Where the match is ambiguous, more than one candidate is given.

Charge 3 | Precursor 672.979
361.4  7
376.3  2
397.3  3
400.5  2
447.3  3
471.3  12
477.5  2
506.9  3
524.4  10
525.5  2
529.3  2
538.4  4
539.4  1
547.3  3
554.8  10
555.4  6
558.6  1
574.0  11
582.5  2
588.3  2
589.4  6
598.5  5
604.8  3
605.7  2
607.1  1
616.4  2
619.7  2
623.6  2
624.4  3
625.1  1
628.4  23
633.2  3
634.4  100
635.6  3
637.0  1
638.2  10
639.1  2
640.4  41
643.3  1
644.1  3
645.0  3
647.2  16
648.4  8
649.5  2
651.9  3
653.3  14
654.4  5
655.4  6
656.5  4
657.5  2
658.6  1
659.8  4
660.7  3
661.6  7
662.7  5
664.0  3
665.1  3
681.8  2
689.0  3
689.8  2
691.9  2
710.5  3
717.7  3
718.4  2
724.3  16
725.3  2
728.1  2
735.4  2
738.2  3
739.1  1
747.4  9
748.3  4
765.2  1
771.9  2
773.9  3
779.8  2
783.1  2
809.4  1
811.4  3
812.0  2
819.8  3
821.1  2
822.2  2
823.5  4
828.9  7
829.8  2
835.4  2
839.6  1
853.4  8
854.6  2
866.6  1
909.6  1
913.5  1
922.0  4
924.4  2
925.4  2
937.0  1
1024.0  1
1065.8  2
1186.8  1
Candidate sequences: {"(tmt)-VAAPSSS(ph)PSAEAEYWR": 0.95}
Calculated monoisotopic mass: 2015.9193 Da
Neutral mass: 2015.915 Da
Order not fixed by the main ion series: V1-A3, P4-S5, S6-S7, P8-S9
Peak identities: b3 at 471.3; y3 at 524.4; y3 13C at 525.5; b9++ at 547.3; y9++ at 554.8; b10-H2O++ at 574.0; y10-H3PO4++ at 589.4; b11-H3PO4++ at 598.5; y10++ or b11-H2O++ at 638.2; parent-H3PO4+++ at 640.4; b11++ at 647.2; y4 at 653.3; y4 13C at 654.4; b5 at 655.4; y5 at 724.3; b13++ at 747.4; y13++ at 773.9; b14++ at 828.9; y6 at 853.4; y6 13C at 854.6; b15++ at 922.0; y7 at 924.4

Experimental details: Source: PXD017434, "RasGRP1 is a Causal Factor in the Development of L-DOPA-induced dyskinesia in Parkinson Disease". In terms of species, the sample is from Mus musculus. Sample conditions: material: striatum; treatment: L-DOPA; extract: phosphopeptide enrichment (Fe-NTA). Cleaved with trypsin. Instrument and fragmentation method: Orbitrap Fusion, CID. Fragments were measured at unit resolution, so match them within 0.5 m/z.